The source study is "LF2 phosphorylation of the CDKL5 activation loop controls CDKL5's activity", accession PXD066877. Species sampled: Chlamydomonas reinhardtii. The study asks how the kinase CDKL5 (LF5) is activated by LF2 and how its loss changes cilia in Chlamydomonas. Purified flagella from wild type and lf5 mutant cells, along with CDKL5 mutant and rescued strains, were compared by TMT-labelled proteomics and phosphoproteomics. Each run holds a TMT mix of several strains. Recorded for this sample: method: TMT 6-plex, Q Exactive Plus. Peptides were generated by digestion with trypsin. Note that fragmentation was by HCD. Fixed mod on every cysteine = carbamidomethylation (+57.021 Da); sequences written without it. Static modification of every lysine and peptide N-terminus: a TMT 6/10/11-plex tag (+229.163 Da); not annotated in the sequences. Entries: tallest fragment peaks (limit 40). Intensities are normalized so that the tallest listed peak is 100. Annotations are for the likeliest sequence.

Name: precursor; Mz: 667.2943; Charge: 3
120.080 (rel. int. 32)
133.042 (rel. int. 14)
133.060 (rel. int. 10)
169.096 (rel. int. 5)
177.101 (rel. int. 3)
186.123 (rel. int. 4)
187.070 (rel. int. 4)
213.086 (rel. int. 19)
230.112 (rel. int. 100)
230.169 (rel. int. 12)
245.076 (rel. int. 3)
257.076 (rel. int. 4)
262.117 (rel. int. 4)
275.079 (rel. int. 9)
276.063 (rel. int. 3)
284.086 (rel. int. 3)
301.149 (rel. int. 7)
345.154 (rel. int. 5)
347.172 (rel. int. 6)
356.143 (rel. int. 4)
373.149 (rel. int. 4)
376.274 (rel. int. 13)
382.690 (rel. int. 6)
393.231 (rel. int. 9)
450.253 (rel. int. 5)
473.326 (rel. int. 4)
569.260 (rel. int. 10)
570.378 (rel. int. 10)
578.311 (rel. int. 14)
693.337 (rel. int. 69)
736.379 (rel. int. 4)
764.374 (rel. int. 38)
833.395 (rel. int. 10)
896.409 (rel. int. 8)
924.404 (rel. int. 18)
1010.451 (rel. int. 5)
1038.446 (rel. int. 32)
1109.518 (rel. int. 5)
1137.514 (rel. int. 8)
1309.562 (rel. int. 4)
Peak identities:
  133.060 y1 +N
  230.112 y2 +P
  301.149 y3 +A
  393.231 b1 +Y
  450.253 b2 +G
  578.311 b3 +Q
  693.337 b4 +D
  764.374 b5 +A
  924.404 b6 +C
  1038.446 b7 +N
  1137.514 b8 +V
  1309.562 b10 +GD
  213.086 y2-NH3
  736.379 a5
  896.409 a6
  1010.451 a7
  1109.518 a8
  169.096 internal AP
  187.070 internal DA
  245.076 internal DE
  262.117 internal GGF
  275.079 internal CN
  120.080 imm(F)
  133.042 imm(C(cam))
  230.169 intact tag
Match: YGQDACNVGDEGGFAPN
How sure: confident
Also possible: none close
PTMs: only the fixed ones
Formula: C81[13C]4H123N22[15N]O31S
Monoisotopic mass: 1998.8581 Da
Precursor error: +1.5 ppm
Share of listed intensity explained: 83%
Order taken from the database: G9-D10, E11-F14